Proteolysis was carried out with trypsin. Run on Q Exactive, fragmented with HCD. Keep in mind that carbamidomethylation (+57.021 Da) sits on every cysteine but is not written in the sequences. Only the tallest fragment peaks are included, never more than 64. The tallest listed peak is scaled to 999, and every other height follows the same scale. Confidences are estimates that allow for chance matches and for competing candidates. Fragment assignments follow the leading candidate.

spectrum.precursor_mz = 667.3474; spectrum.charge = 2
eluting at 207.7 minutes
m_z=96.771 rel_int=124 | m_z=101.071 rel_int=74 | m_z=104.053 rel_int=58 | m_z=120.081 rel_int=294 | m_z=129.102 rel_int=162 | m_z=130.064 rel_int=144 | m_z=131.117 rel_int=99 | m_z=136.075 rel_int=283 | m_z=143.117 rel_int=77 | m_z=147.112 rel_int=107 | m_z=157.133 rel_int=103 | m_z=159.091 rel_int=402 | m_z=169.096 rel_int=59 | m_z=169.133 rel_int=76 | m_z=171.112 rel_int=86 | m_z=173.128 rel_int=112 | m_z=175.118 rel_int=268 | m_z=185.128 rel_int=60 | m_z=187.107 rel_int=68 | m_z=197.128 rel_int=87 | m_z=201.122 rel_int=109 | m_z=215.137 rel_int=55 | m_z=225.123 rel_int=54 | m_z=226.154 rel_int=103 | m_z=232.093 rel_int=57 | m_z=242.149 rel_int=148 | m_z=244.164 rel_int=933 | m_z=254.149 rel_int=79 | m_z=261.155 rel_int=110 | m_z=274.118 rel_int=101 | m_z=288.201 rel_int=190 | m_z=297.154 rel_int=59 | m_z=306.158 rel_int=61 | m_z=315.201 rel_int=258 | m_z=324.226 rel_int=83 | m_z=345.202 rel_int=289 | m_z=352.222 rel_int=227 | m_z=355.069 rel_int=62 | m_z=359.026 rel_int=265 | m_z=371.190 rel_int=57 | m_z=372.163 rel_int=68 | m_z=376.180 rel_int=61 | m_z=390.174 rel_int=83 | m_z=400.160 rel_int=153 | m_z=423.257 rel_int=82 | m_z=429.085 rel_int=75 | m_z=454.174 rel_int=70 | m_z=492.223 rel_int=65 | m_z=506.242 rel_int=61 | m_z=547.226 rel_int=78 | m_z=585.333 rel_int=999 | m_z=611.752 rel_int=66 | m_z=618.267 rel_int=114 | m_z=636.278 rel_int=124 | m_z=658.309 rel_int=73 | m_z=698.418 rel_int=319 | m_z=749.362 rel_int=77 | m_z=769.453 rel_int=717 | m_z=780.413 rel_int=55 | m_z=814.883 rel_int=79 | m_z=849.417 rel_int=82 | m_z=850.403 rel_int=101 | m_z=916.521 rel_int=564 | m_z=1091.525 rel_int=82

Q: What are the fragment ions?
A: 175.118 -> y1; 288.201 -> y2; 585.333 -> y5; 698.418 -> y6; 769.453 -> y7; 916.521 -> y8; 232.093 -> b3; 636.278 -> b6; 749.362 -> b7; 400.160 -> b4-H2O; 547.226 -> b5-H2O; 618.267 -> b6-H2O; 157.133 -> internal AI-CO; 169.096 -> internal PA; 185.128 -> internal AI; 274.118 -> internal SW; 492.223 -> internal SWFA; 120.081 -> imm F; 159.091 -> imm W

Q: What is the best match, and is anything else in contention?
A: SGSWFAIPAELR 0.99